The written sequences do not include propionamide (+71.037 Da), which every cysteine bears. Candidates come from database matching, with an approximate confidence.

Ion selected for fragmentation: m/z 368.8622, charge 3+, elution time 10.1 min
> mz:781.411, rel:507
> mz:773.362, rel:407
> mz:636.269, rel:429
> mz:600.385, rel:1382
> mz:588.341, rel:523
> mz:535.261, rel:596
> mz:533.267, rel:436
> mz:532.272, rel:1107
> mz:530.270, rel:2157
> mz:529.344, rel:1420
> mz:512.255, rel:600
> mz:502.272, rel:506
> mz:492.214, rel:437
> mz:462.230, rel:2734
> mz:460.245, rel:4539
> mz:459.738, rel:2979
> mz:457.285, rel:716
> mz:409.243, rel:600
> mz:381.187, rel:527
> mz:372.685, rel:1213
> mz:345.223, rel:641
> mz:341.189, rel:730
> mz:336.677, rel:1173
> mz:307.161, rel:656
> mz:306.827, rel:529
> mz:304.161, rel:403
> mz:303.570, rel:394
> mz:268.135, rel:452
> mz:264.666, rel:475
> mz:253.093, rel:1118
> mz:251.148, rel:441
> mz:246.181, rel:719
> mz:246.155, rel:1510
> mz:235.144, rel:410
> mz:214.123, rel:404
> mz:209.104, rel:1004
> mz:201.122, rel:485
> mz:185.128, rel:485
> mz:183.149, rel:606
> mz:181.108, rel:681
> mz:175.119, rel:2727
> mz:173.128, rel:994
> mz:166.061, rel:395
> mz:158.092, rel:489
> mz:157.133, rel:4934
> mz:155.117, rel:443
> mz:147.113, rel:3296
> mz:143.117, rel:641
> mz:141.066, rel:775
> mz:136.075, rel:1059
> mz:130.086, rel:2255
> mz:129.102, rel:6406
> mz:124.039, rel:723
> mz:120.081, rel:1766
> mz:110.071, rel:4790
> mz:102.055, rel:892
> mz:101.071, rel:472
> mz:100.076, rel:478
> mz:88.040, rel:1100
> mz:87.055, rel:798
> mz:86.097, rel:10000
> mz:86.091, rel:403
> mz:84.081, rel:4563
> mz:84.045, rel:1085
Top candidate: RGTGTGLSEAR
Probability correct: 95%
Elemental formula: C43H77N17O17; Monoisotopic mass: 1103.5683 Da; Mass error: -3.2 ppm; Explained intensity: 26%; Bond coverage: 5 of 10; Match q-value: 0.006; From protein: Endoplasmic reticulum metallopeptidase 1 (ERMP1, F1MI95); Protein positions: 65-75; Taxon: Bos taurus
Matched peaks:
immonium E-H2O: 84.045
immonium L/I: 86.097
immonium E: 102.055
b3 2+: 158.092
y1: 175.119
y2: 246.155
y4: 462.230
a6: 502.272
b6-H2O: 512.255
b6: 530.270

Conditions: Species: Bos taurus. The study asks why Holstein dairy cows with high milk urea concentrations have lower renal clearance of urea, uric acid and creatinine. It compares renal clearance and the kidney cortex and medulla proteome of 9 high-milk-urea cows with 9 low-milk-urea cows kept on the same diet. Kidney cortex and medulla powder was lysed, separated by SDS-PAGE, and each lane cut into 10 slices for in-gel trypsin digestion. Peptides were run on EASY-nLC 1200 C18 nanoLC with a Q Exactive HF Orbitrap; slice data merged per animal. Sample details: strain: German Holstein; material: kidney cortex and medulla; medium: total mixed ration, 15% crude protein. The proteins had been digested by trypsin. Instrument | Q Exactive HF.